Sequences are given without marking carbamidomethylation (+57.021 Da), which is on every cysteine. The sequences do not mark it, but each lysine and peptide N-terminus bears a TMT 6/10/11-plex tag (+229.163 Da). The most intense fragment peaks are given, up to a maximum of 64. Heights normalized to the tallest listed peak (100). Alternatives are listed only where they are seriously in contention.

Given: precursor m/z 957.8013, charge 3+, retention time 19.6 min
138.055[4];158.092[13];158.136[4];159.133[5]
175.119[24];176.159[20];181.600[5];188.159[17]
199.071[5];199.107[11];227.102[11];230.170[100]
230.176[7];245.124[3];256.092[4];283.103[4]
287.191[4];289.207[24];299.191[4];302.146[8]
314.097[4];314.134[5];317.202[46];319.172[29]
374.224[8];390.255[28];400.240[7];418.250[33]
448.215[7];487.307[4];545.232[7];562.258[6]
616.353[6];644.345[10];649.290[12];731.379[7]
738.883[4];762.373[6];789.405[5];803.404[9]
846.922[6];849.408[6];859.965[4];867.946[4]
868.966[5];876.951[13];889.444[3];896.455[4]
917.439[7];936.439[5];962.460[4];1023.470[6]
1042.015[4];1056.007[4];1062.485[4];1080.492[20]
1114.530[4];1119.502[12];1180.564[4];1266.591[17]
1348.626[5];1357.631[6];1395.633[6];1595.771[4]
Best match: STPESGESDKESVGSSSISNEGSR
Conf.: very strong, 99%
Modifications: only the fixed ones
Calculated monoisotopic mass: 2870.3783 Da
Precursor mass error: +1.3 ppm
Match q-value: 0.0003
Protein match: ubiquitinyl hydrolase 1 (Otud7b, A0A0G2K5N0)
Residues: 483-506
Ion assignments: 175.119 = y1 +R, 319.172 = y3 +GS, 448.215 = y4 +E, 562.258 = y5 +N, 649.290 = y6 +S, 762.373 = y7 +I, 849.408 = y8 +S, 936.439 = y9 +S, 1023.470 = y10 +S, 1080.492 = y11 +G, 1266.591 = y13 +SV, 1395.633 = y14 +E, 876.951 = y15^2 +K, 1114.530 = y20^2, 317.202 = b1 +S, 418.250 = b2 +T, 644.345 = b4 +PE, 731.379 = b5 +S, 917.439 = b7 +GE, 1119.502 = b9 +SD, 738.883 = b10^2 +K, 803.404 = b11^2 +E, 846.922 = b12^2 +S, 896.455 = b13^2 +V, 158.092 = y1-NH3, 245.124 = y2-NH3, 302.146 = y3-NH3, 545.232 = y5-NH3, 1062.485 = y11-H2O, 867.946 = y15-H2O^2, 400.240 = b2-H2O, 289.207 = a1, 390.255 = a2, 487.307 = a3, 616.353 = a4, 889.444 = a7, 199.107 = int. TP, 227.102 = int. PE, 314.134 = int. PES, 230.170 = whole tag

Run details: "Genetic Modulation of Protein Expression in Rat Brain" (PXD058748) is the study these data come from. The biological material was derived from Rattus norvegicus. Experimental condition: material: whole brain. Digestion enzyme: trypsin. Instrument and fragmentation method: Orbitrap Fusion, HCD.